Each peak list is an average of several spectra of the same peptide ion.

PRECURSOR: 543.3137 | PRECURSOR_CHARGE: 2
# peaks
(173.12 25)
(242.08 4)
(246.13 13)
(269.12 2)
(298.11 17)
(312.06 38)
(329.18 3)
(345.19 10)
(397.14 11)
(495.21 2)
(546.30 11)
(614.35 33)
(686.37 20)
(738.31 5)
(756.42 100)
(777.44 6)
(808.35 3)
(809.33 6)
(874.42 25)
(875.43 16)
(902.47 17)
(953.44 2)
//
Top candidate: (ac)-STVAAAPTVVK - 0.90
Intensity explained: 54%; Residues whose order the peaks leave open: S1-V3, A6-T8, V10-K11
Peaks accounted for:
246.13,y2
312.06,b3-18
345.19,y3
614.35,y6
738.31,y8-18
756.42,y8

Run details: The biological material was derived from Zea mays. Fragmentation was done with HCD. MS2 resolution: low (0.5 m/z tolerance).